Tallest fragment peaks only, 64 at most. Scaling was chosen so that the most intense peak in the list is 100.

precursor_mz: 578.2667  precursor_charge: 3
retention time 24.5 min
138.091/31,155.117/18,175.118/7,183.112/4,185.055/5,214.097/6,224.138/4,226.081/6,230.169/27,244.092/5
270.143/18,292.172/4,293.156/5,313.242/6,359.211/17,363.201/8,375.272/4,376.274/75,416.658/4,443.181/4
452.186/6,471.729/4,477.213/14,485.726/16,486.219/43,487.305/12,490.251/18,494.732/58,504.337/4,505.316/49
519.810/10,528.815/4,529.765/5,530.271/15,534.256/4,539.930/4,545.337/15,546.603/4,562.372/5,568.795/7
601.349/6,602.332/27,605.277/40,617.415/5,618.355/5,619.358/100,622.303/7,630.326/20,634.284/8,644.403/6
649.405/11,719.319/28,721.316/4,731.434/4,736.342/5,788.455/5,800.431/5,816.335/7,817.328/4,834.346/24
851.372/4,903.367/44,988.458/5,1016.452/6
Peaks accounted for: y1 = 376.274, y2 = 505.316, y3 = 619.358, b1 = 359.211, b2 = 490.251, b3 = 605.277, b4 = 719.319, b5 = 834.346, y2-H2O = 487.305, y3-H2O = 601.349, y3-NH3 = 602.332, b5-H2O = 816.335, b6-H3PO4 = 903.367, b7-H3PO4 = 1016.452, internal NE-H2O = 226.081, internal NE = 244.092, tag ion = 230.169
Best candidate: (+229.16)-EMDNDS(+79.97)INEK(+229.16) (99%)
PTMs: a TMT 6/10/11-plex tag on the N-terminus, phosphorylation on S6 and a TMT 6/10/11-plex tag on K10
Formula: C62[13C]8H116N15[15N]2O29PS
Precursor mass error: -0.6 ppm
Intensity explained: 53%
Bonds covered: 8 of 9
Protein's organism: Danio rerio
Measured neutral mass: 1731.778 Da
Residues whose order the peaks leave open: S6-I7

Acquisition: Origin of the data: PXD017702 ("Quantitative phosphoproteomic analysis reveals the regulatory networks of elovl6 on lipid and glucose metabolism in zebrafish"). Sample organism: Danio rerio. Liver lysis in 8 M urea, trypsin digestion, TMT labelling and pooling, high-pH reverse-phase fractionation into 6 fractions, IMAC phosphopeptide enrichment; nanoLC (EASY-nLC 1000) Q Exactive Plus DDA, HCD. Sample details: material: liver; extract: IMAC phosphopeptide enrichment; tmt mix: wild type and elovl6 knockout livers. For digestion, trypsin was used. Mass spectrometer: Q Exactive Plus. Fragmentation method: HCD.